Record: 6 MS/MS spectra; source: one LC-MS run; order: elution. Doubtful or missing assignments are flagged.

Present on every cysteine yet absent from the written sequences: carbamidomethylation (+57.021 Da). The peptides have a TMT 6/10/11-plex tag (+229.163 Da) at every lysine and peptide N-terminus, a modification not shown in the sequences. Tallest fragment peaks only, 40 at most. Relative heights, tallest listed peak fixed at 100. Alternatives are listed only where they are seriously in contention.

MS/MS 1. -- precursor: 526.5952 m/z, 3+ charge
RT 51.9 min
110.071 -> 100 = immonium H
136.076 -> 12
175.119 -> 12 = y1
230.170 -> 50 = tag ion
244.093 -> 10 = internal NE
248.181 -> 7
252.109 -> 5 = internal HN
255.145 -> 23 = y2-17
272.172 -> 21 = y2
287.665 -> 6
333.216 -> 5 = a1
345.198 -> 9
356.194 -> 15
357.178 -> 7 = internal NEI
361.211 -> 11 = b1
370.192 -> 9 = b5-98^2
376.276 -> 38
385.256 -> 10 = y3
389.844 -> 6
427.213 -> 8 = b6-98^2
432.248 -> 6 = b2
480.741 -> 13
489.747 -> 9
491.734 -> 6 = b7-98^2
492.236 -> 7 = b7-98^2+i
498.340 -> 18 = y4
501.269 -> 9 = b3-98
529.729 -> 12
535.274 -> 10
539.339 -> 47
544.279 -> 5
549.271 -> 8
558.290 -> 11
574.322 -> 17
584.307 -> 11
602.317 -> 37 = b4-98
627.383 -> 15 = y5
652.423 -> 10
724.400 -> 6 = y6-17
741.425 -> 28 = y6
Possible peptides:
1. MAS(ph)THNEIIPR: medium
2. MAST(ph)HNEIIPR: very low

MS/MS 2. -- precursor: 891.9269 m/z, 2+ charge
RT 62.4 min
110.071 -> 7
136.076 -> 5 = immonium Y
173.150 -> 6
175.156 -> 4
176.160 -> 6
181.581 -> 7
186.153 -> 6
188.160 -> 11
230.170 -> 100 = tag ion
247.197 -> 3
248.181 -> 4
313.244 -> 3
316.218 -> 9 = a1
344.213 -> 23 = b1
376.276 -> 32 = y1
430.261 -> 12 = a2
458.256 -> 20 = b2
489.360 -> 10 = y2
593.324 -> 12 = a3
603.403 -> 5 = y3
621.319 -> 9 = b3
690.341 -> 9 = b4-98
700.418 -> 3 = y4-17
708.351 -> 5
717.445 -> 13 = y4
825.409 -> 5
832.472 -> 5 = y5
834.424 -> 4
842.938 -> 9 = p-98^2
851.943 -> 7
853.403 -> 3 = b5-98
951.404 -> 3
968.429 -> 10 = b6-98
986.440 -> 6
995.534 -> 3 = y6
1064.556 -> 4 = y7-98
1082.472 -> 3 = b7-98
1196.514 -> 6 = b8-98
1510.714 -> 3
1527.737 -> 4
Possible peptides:
1. NNYS(ph)YDNNLK: high

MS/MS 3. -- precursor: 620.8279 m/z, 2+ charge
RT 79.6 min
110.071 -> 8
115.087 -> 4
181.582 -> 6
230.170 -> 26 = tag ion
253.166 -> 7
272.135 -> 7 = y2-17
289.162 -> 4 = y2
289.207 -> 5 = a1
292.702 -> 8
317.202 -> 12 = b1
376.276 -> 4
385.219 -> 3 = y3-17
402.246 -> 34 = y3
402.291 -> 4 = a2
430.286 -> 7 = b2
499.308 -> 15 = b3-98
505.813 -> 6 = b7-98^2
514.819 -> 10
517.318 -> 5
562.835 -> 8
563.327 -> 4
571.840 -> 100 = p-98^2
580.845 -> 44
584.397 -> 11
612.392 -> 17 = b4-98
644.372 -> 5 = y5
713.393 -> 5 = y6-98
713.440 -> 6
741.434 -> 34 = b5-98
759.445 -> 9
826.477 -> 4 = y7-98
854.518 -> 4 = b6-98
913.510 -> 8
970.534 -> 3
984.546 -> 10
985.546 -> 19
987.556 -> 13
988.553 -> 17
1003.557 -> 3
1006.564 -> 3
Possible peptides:
1. SLS(ph)IELRN: high

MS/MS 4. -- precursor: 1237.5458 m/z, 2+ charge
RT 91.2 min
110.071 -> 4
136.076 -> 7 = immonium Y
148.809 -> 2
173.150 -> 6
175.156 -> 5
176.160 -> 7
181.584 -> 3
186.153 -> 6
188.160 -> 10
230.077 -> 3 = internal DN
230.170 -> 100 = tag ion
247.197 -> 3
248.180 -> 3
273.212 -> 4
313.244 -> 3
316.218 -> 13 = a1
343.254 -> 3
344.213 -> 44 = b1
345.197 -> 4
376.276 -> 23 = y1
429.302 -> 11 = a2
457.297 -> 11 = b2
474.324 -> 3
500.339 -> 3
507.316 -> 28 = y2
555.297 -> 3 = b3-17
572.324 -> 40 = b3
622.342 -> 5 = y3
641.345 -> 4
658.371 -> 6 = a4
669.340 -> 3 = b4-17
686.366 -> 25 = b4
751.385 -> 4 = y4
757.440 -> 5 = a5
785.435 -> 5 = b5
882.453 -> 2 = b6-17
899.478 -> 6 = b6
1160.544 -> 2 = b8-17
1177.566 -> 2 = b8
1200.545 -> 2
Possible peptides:
1. NIDNVNYDSSY(ph)EEDMK: low
2. NIDNVNYDS(ph)SYEEDMK: very low
3. NIDNVNYDSS(ph)YEEDMK: very low

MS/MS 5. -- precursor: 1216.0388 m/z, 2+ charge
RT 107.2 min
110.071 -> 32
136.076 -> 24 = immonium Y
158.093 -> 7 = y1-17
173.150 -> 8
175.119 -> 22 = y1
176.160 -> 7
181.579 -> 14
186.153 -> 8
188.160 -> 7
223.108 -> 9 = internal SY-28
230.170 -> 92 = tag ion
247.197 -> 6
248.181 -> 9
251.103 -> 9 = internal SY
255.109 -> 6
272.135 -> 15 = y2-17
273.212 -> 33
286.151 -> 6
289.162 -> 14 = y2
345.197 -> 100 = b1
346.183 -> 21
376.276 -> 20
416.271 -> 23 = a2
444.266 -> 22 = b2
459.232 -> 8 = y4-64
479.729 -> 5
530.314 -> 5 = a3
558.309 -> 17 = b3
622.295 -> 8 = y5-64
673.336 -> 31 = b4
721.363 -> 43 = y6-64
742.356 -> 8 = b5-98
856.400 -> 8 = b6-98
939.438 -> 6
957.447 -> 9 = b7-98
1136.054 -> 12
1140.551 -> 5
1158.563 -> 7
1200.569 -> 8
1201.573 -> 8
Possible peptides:
1. DVNDS(ph)NTISYIDVYSM(ox)NR: low
2. DVNDSNT(ph)ISYIDVYSM(ox)NR: very low
3. DVNDSNTIS(ph)YIDVYSM(ox)NR: very low

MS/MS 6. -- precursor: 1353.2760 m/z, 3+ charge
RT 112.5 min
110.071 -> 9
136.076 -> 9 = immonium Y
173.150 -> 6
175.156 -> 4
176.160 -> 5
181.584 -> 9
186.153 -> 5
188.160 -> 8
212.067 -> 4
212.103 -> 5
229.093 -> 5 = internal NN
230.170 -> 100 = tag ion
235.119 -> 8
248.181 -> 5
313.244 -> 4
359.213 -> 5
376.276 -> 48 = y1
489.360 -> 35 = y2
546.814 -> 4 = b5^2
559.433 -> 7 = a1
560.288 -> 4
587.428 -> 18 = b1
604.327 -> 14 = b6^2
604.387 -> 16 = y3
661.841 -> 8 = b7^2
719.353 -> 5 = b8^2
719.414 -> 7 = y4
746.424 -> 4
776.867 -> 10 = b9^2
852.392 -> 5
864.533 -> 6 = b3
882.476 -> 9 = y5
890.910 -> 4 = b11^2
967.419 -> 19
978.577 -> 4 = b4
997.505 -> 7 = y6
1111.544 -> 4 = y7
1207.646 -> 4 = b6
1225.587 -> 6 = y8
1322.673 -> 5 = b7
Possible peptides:
1. KYNNNDDDDNNNISDDS(ph)DLLNNDYDDIK: low
2. KYNNNDDDDNNNIS(ph)DDSDLLNNDYDDIK: low

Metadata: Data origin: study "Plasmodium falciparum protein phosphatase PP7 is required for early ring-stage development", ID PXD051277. The origin of the sample is Plasmodium falciparum 3D7. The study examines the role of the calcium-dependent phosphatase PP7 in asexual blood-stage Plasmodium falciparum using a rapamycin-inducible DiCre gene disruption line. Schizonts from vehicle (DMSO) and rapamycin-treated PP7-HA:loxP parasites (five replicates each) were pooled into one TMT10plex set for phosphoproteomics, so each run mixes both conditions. Recorded for this sample: strain: 3D7 DiCre PP7-HA:loxP; material: schizonts (saponin-lysed parasite pellet); medium: RPMI 1640 with Albumax II in human erythrocytes; extract: SMOAC phosphopeptide enrichment, basic reversed-phase fractionation; tmt channels: vehicle (DMSO) vs rapamycin-induced PP7 disruption, 5 each; fraction: fraction 4. enzyme=trypsin. Tandem mass spectra were obtained on Orbitrap Eclipse by means of HCD fragmentation.